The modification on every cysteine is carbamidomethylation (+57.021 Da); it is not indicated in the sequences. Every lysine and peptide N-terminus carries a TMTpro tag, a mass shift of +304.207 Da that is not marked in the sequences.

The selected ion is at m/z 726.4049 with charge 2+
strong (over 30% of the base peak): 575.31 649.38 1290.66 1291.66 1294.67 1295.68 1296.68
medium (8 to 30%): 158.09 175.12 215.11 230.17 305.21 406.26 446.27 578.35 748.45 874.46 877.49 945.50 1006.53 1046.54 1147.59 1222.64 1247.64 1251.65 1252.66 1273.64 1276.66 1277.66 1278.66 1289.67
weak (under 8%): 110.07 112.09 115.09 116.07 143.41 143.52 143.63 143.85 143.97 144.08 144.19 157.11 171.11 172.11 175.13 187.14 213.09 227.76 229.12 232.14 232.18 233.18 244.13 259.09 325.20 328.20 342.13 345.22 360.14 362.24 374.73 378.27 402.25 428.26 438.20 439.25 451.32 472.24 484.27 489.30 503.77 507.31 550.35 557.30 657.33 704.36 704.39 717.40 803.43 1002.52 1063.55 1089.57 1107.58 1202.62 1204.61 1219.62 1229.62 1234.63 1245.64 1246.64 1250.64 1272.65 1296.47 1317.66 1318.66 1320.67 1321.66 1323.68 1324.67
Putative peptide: TTAAVEETIGR
Match confidence: very high, 99%
Modifications: only the fixed ones | Theoretical neutral mass: 1450.7952 Da | Mass error: +0.0 ppm | Bonds covered: 10 of 10 | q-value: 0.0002
Peaks accounted for: {"R-17 immonium": 112.09, "y1-18": 157.11, "y1-17": 158.09, "y1": 175.12, "y2-17": 215.11, "y2": 232.14, "internal-TAA": 244.13, "whole tag": 305.21, "y3-17": 328.20, "internal-EET-18": 342.13, "y3": 345.22, "internal-EET": 360.14, "a1": 378.27, "b1": 406.26, "y4-18": 428.26, "y4": 446.27, "b2-18": 489.30, "b2": 507.31, "a3": 550.35, "y5-18": 557.30, "y5": 575.31, "b3": 578.35, "b4": 649.38, "y6": 704.36, "p-18^2": 717.40, "b5": 748.45, "y7": 803.43, "y8": 874.46, "b6": 877.49, "y9": 945.50, "b7": 1006.53, "y10": 1046.54, "b8-18": 1089.57, "b8": 1107.58}

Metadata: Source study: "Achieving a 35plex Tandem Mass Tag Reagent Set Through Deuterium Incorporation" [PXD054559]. Origin (species): Homo sapiens. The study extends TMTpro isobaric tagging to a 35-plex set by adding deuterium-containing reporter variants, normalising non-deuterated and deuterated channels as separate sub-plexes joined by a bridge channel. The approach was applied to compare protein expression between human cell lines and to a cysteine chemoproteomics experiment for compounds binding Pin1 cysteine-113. Conditions of this sample: material: cells. The proteins were cleaved with trypsin. MS/MS fragmentation: HCD.